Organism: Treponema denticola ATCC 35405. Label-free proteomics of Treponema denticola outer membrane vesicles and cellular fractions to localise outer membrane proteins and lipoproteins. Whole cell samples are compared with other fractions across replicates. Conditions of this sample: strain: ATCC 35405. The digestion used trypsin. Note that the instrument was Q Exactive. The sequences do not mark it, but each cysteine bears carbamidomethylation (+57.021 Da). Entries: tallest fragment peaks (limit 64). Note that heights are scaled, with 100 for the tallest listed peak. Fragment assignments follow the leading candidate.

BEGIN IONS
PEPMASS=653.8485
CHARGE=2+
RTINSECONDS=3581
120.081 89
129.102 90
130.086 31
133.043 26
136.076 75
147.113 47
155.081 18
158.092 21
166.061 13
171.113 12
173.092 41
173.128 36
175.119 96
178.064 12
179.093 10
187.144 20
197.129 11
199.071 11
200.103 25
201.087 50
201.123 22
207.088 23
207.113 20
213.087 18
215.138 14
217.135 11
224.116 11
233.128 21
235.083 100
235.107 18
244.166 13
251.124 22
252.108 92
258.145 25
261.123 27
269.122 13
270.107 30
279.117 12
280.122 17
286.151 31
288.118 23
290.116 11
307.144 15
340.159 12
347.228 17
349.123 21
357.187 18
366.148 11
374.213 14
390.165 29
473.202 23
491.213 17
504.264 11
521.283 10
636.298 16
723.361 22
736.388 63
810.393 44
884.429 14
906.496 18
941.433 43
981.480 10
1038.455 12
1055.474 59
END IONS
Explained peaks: y1 at 147.113, y3 at 347.228, y6 at 736.388, y8 at 906.496, b2 at 201.087, b3 at 288.118, y1-H2O at 129.102, y1-NH3 at 130.086, b3-H2O at 270.107, a2 at 173.092, int. SLG at 258.145, int. PYE at 390.165, int. PYET at 491.213, Y immonium at 136.076
Proposed peptide: AESLGLPYETVK - confident, 99%
Elemental formula: C59H95N13O20
Intensity explained: 31%
Protein: Sulfatase-modifying factor enzyme-like domain-containing protein (TDE_2145, Q73KS2)
Protein positions: 145-156
Organism: Treponema denticola
Order taken from the database: A1-E2, G5-L6, P7-E9, T10-V11